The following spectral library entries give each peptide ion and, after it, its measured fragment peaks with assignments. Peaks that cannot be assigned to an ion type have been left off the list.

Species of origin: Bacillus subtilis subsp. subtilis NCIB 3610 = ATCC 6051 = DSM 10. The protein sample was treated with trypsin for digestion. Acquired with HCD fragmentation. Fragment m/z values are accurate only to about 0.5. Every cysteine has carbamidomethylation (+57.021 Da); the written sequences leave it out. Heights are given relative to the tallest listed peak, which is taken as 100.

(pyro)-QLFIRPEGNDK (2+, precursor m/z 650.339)
mz 244.2 abund 31 y2-18, mz 245.2 abund 33 y2-17, mz 262.1 abund 100 y2, mz 372.1 abund 38 b3
mz 376.1 abund 38 y3, mz 433.2 abund 50 y4, mz 457.2 abund 23 a4, mz 485.3 abund 35 b4
mz 659.2 abund 64 y6, mz 815.4 abund 53 y7, mz 867.4 abund 53 b7, mz 924.5 abund 37 b8
mz 1038.5 abund 58 b9, mz 1039.5 abund 30 b9 M+1, mz 1153.6 abund 93 b10, mz 1154.5 abund 41 b10 M+1
Confidence: near certain

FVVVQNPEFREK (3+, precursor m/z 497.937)
mz 219.1 abund 100 a2, mz 247.1 abund 33 b2, mz 258.1 abund 5 y2-18, mz 346.1 abund 8 b3
mz 403.4 abund 18 y6^2+, mz 432.3 abund 7 y3, mz 451.2 abund 6 y7-18^2+, mz 460.3 abund 10 y7^2+
mz 524.4 abund 26 y8^2+, mz 573.9 abund 31 y9^2+, mz 579.3 abund 20 y4, mz 623.5 abund 63 y10^2+
mz 708.2 abund 7 y5, mz 805.4 abund 63 y6, mz 806.4 abund 17 y6 M+1, mz 902.4 abund 10 y7-17
mz 919.4 abund 35 y7, mz 1030.5 abund 8 y8-17, mz 1047.5 abund 21 y8, mz 1048.5 abund 8 y8 M+1
Confidence: near certain

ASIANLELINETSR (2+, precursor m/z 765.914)
mz 254.1 abund 71 b3-18, mz 272.1 abund 30 b3, mz 343.1 abund 24 b4, mz 363.1 abund 14 y3
mz 429.2 abund 26 a5, mz 439.2 abund 63 b5-18, mz 492.1 abund 14 y4, mz 570.3 abund 17 b6
mz 588.2 abund 47 y5-18, mz 606.1 abund 49 y5, mz 607.2 abund 13 y5 M+1, mz 682.3 abund 11 b7-17
mz 719.3 abund 46 y6, mz 720.2 abund 14 y6 M+1, mz 832.4 abund 63 y7, mz 833.6 abund 14 y7 M+1
mz 961.5 abund 100 y8, mz 962.6 abund 29 y8 M+1, mz 1074.6 abund 34 y9, mz 1075.5 abund 13 y9 M+1
mz 1188.6 abund 58 y10, mz 1189.7 abund 20 y10 M+1
Confidence: near certain

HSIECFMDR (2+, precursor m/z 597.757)
mz 207.2 abund 7 b2-18, mz 225.1 abund 80 b2, mz 290.0 abund 28 y2, mz 320.1 abund 8 b3-18
mz 338.0 abund 13 b3, mz 467.1 abund 10 b4, mz 568.1 abund 10 y4, mz 588.9 abund 100 parent-18^2+
mz 711.1 abund 8 y5-17, mz 728.1 abund 27 y5, mz 857.2 abund 46 y6, mz 858.3 abund 12 y6 M+1
mz 970.4 abund 61 y7, mz 971.5 abund 18 y7 M+1, mz 1039.4 abund 9 y8-18, mz 1057.4 abund 98 y8
mz 1058.5 abund 52 y8 M+1
Confidence: near certain

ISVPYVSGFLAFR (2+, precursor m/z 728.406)
mz 201.2 abund 15 b2, mz 282.2 abund 29 b3-18, mz 300.1 abund 5 b3, mz 322.2 abund 5 y2
mz 393.1 abund 8 y3, mz 506.2 abund 7 y4, mz 579.3 abund 100 y10^2+, mz 653.1 abund 7 y5
mz 710.4 abund 19 y6, mz 780.3 abund 5 y7-17, mz 797.2 abund 48 y7, mz 896.4 abund 29 y8
mz 1059.5 abund 11 y9, mz 1156.5 abund 32 y10
Confidence: near certain